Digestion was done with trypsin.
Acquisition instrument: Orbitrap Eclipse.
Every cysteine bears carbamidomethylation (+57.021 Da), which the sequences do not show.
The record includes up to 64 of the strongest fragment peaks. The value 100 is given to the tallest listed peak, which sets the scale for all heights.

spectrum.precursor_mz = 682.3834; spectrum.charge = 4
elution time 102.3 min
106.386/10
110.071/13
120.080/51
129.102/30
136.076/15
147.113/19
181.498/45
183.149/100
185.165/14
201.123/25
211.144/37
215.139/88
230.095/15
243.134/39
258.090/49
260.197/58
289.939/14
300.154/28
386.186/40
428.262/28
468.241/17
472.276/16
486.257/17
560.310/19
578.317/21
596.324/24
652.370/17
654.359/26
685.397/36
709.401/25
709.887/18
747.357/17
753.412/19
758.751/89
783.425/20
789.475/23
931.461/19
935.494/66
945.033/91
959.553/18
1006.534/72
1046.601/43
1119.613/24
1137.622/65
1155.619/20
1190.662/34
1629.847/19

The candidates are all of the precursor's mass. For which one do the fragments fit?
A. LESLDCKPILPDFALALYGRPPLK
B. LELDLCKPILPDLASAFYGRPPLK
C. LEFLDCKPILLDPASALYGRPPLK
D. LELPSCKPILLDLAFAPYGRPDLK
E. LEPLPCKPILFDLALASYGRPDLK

Choice E (LEPLPCKPILFDLALASYGRPDLK). The b and y ions that match come to 3 for A, 3 for B, 3 for C, 7 for D and 16 for E.

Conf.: 90%
Annotation:
PL-CO internal: 183.149
y17++: 945.033
y20+++: 758.751
a2: 215.139
y9: 1006.534
b8: 935.494
y20++: 1137.622
y2: 260.197
imm F: 120.080
PC internal: 258.090
PCK internal: 386.186
b2: 243.134
PL internal: 211.144
y6: 685.397
y11: 1190.662
y1-H2O: 129.102
DLA internal: 300.154
y10: 1119.613
PLPCK internal: 596.324
y14++: 783.425
y10++: 560.310
y1: 147.113
y13++: 709.887
y12++: 652.370
y4: 472.276
PC-CO internal: 230.095
imm Y: 136.076